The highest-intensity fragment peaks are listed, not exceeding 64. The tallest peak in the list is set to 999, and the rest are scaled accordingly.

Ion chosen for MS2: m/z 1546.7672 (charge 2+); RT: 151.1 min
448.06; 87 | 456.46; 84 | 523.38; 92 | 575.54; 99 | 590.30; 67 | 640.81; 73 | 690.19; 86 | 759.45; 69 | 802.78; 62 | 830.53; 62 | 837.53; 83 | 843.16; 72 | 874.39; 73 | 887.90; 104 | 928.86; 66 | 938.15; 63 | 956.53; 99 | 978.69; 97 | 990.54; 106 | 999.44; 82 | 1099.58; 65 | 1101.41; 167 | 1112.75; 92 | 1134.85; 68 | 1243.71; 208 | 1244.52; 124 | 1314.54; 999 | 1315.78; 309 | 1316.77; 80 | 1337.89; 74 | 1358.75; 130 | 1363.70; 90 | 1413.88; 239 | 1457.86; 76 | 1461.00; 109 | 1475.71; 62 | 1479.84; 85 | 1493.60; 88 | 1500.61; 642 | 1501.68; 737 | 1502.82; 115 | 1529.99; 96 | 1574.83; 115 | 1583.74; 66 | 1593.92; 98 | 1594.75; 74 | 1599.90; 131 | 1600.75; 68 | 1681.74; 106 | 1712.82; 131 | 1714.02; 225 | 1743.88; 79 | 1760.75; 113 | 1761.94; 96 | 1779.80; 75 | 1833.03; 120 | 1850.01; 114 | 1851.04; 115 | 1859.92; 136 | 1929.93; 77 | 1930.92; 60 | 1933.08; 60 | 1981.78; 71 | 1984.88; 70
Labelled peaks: {"b6": 590.30, "b10": 990.54, "y10": 1112.75, "y11": 1243.71, "y11 iso1": 1244.52, "y12": 1314.54, "b14-NH3": 1363.70, "y13": 1413.88, "b15-H2O": 1475.71, "b15": 1493.60, "y14": 1500.61, "b16-H2O": 1574.83, "y15": 1599.90, "y15 iso1": 1600.75, "y16": 1712.82, "b18-H2O": 1760.75, "b19-NH3": 1833.03, "b19": 1850.01, "b19 iso1": 1851.04, "y17": 1859.92}
Best hit: AANAFDVDGETAAM[Oxidation]LVSVAMNDDQPIAVLK
Chance of being right: 0.90
Other possibilities: none
Modifications: oxidation on M14; Formula: C132H214N34O47S2; Calculated mass: 3091.4842 Da; Share of listed intensity explained: 44%; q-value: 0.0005; Source protein: Multiphosphoryl transfer protein (fruB, P69812); Location: 220-249; Species: Escherichia coli; Neutral mass: 3091.520 Da; Residues whose order the peaks leave open: A1-D6, V7-E10, T11-A13, N21-K30

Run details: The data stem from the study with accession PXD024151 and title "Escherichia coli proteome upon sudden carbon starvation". The analysed material came from Escherichia coli. The sample: material: cells. Peptides were produced with trypsin as the protease. Spectra from LTQ Orbitrap Elite, fragmentation method CID. Fragments were measured at unit resolution, so match them within 0.5 m/z.